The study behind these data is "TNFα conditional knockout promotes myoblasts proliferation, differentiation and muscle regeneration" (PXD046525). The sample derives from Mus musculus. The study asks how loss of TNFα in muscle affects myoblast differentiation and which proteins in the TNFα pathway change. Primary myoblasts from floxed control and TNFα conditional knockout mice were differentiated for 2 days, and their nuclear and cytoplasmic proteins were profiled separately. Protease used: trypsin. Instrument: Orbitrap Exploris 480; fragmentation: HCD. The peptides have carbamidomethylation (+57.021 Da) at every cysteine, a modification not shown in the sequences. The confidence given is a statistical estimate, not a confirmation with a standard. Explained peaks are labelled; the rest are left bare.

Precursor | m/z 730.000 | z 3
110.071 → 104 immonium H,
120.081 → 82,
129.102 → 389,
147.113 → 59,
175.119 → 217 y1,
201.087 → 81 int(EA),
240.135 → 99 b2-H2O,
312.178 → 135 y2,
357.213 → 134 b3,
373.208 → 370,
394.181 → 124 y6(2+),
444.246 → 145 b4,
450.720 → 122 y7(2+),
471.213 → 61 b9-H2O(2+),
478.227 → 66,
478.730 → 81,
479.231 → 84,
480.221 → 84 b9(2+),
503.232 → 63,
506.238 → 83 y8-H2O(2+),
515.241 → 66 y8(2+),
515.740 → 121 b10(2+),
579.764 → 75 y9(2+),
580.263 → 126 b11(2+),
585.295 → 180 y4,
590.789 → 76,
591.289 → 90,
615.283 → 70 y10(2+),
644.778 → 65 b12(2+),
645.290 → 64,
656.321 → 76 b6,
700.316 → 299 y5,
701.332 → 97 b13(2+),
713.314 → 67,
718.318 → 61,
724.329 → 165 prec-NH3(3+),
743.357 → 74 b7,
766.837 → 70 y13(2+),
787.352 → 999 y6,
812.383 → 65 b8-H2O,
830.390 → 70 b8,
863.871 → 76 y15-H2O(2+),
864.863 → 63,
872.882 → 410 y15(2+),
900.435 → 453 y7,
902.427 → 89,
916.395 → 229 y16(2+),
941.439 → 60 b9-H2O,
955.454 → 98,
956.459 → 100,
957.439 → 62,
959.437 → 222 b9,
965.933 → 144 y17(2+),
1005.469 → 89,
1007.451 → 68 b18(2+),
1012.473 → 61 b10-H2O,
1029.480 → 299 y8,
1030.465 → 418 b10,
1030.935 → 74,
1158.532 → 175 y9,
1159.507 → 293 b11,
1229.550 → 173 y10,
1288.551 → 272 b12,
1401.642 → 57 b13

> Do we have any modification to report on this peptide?
No, there is none to report.

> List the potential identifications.
KEVSPDSSEAEELSDCLHR (near certain)